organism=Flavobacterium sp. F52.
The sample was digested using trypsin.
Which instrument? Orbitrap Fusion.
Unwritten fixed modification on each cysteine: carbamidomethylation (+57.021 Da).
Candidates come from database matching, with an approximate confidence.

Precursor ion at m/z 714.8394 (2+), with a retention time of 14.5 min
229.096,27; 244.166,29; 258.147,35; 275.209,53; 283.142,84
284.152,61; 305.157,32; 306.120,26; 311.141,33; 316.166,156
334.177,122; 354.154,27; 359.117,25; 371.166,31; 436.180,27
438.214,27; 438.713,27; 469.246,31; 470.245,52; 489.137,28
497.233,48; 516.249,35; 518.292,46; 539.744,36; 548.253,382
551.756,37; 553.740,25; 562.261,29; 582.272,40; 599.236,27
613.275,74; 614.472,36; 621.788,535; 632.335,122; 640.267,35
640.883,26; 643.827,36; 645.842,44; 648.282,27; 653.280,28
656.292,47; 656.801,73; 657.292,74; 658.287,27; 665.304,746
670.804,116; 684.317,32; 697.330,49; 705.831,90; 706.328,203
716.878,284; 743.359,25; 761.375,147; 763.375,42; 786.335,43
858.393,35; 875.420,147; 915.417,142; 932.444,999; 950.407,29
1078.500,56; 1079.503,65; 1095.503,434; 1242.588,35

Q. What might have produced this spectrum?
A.
* VSFYGNENNKEK (99%)

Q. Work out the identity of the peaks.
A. 932.44 y8, 665.30 y11²⁺, 621.79 y10²⁺, 1095.50 y9, 548.25 y9²⁺, 706.33 precursor-NH3²⁺, 316.17 b3-H2O, 761.38 y6, 875.42 y7, 915.42 y8-NH3, 334.18 b3, 632.34 y5, 705.83 precursor-H2O²⁺, 283.14 internal FY-CO, 613.28 y10-NH3²⁺, 656.80 y11-NH3²⁺, 497.23 b4, 656.29 y11-H2O²⁺, 518.29 y4, 539.74 y9-NH3²⁺, 258.15 y2-H2O, 858.39 y7-NH3, 1242.59 y10, 311.14 internal FY, 469.25 a4, 438.21 y7²⁺, 438.71 y7²⁺ isotope, 743.36 y6-H2O

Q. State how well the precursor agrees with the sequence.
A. Calculated m/z 714.8413 implies an error of -2.7 ppm.

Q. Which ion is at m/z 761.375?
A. It is y6 at m/z 761.375: the last 6 residues (ENNKEK), charge 1+.

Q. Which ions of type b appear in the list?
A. b3 and b4.